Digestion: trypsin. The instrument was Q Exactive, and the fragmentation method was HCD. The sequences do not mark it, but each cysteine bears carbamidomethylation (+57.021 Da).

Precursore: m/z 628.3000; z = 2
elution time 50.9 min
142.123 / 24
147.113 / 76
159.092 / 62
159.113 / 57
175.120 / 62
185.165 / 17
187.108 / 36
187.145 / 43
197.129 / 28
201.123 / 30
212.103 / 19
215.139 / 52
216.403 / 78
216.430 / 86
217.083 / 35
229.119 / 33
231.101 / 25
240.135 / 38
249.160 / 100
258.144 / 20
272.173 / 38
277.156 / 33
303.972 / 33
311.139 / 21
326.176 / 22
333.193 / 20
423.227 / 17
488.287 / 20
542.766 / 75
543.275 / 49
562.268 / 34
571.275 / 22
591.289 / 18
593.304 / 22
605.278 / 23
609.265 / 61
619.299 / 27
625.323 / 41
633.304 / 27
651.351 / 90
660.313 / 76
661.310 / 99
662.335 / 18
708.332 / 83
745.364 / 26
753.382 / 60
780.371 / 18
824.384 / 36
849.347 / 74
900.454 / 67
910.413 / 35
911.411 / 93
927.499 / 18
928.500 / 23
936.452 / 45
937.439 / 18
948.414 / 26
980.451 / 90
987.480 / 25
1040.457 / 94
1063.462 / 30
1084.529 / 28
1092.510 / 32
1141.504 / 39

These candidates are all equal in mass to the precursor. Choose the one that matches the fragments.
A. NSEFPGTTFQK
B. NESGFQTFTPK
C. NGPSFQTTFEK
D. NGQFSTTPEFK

NGPSFQTTFEK (C).

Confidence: almost certain, 99%
Fragment assignments: 147.113 y1+, 258.144 y2-H2O+, 423.227 y3+, 542.766 y9++, 562.268 y10-H2O++, 571.275 y10++, 619.299 precursor-H2O++, 625.323 y5+, 753.382 y6+, 900.454 y7+, 980.451 b9+, 987.480 y8+, 1084.529 y9+